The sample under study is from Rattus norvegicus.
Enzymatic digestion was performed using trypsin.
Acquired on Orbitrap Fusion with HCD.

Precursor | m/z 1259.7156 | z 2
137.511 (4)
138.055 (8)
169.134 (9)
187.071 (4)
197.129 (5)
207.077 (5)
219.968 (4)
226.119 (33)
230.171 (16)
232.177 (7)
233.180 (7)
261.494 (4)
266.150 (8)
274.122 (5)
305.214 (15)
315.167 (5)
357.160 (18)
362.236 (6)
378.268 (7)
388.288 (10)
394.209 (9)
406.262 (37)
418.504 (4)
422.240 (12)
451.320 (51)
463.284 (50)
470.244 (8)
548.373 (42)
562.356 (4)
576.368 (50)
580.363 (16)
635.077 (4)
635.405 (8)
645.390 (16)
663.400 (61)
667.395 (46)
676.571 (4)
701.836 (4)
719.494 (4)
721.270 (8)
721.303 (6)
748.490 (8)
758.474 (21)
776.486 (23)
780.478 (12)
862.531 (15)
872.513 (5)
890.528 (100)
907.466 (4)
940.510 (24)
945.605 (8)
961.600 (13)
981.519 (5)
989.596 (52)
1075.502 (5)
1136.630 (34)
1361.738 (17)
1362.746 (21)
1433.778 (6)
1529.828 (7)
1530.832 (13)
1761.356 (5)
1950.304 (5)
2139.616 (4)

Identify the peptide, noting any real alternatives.
[+304.2071]-TGISLNVPAPQPVC[+57.0215]ISEK[+304.2071] (99%)

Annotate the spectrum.
451.320 = y(1)+, 580.363 = y(2)+, 667.395 = y(3)+, 780.478 = y(4)+, 940.510 = y(5)+, 1136.630 = y(7)+, 1361.738 = y(9)+, 1529.828 = y(11)+, 406.262 = b(1)+, 463.284 = b(2)+, 576.368 = b(3)+, 663.400 = b(4)+, 776.486 = b(5)+, 890.528 = b(6)+, 989.596 = b(7)+, 562.356 = y(2)-H2O+, 645.390 = b(4)-H2O+, 758.474 = b(5)-H2O+, 872.513 = b(6)-H2O+, 378.268 = a(1)+, 548.373 = a(3)+, 635.405 = a(4)+, 748.490 = a(5)+, 862.531 = a(6)+, 961.600 = a(7)+, 169.134 = int VP-CO, 197.129 = int VP, 226.119 = int PQ, 266.150 = int PAP, 274.122 = int C[+57.0215]I, 315.167 = int SLN, 357.160 = int PVC[+57.0215], 394.209 = int PAPQ, 422.240 = int PQPV, 470.244 = int PVC[+57.0215]I, 305.214 = whole tag, 1362.746 = y(9)+ iso1

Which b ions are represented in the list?
b1, b2, b3, b4, b5, b6 and b7.

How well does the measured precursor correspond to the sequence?
Theoretical m/z = 1259.7134, thus error = +1.8 ppm.

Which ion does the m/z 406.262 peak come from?
The signal at m/z 406.262 corresponds to b(1)+, namely the first residue (T), charge 1+.